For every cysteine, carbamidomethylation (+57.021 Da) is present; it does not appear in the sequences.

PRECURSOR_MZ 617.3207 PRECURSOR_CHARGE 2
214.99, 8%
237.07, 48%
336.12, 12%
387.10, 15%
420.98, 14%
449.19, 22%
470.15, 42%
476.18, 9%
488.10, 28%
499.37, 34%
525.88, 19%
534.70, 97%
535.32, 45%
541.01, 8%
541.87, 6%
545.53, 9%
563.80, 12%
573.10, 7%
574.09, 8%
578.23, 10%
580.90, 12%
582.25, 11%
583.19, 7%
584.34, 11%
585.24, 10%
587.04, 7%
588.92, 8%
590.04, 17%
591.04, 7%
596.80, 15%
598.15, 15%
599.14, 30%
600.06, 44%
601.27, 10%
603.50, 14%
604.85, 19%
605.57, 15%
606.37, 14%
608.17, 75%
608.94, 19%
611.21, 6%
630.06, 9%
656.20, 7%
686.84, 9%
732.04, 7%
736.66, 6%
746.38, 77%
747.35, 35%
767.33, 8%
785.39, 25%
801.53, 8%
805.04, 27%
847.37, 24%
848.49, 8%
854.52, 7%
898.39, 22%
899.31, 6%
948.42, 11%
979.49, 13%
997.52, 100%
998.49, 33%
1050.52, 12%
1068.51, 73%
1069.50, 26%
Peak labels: b10+ at 997.52, y7+ at 746.38, parent-H2O++ at 608.17, b11+ at 1068.51, y2+ at 237.07, b5-H2O+ at 470.15, y7+ isotope at 747.35, b10+ isotope at 998.49, b5+ at 488.10, b11+ isotope at 1069.50, b8+ at 785.39, y8+ at 847.37, y4+ at 449.19, b9+ at 898.39, b4+ at 387.10, b10-H2O+ at 979.49, b11-H2O+ at 1050.52, y3+ at 336.12, y9+ at 948.42, y5+ at 578.23, b2+ at 214.99, y8+ isotope at 848.49, b8-H2O+ at 767.33, b7+ at 656.20, b9+ isotope at 899.31
Candidate: DVATTPAELVAF
Chance of being right: 99%
Calculated mass: 1232.6289 Da; Error: -1.6 ppm; Explained intensity: 54%; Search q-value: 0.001; Observed mass: 1232.627 Da; Peptide ends: one end was not made by the enzyme; Order taken from the database: D1-V2, P6-A7

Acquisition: Proteolysis was carried out with trypsin. Fragmentation method: CID. Low-resolution MS/MS; allow 0.5 m/z on fragment masses.